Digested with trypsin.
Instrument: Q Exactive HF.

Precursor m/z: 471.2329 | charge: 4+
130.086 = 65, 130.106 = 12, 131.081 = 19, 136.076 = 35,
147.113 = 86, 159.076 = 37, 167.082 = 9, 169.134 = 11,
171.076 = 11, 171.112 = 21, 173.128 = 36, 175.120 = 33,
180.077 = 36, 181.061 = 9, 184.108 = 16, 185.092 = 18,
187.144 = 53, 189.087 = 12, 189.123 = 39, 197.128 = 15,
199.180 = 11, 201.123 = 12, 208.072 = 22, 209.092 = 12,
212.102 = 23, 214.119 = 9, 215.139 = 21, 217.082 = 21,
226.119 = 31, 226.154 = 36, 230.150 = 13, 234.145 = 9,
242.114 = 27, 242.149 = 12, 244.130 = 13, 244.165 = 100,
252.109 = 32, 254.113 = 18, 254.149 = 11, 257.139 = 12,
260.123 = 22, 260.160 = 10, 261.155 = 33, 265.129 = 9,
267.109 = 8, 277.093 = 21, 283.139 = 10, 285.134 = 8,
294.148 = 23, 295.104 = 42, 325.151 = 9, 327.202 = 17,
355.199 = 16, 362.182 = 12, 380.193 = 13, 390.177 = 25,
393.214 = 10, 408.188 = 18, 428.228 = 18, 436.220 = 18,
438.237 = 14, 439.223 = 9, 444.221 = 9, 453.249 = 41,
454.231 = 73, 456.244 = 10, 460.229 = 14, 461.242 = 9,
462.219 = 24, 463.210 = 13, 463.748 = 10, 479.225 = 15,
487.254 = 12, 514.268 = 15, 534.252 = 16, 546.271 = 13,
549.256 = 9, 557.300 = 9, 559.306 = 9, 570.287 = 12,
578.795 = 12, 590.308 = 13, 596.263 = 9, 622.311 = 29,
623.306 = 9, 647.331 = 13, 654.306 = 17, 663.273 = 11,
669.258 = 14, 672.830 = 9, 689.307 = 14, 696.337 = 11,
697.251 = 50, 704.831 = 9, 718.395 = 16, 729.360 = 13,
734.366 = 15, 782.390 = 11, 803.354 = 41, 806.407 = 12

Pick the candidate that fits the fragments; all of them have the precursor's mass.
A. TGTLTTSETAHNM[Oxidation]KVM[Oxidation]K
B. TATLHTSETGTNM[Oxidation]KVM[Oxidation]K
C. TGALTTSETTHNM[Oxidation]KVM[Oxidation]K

A

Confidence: confident, 99%
Fragment matches:
mz,ion
147.113,y1
294.148,y2
393.214,y3
782.390,y6
460.229,y7++
546.271,y9++
654.306,y11++
704.831,y12++
159.076,b2
260.123,b3
130.086,y1-NH3
230.150,y2-CH4SO
718.395,y6-CH4SO
428.228,y7-CH4SO++
514.268,y9-CH4SO++
622.311,y11-CH4SO++
672.830,y12-CH4SO++
242.114,b3-H2O
355.199,b4-H2O
456.244,b5-H2O
131.081,a2
390.177,internal-NM[Oxidation]K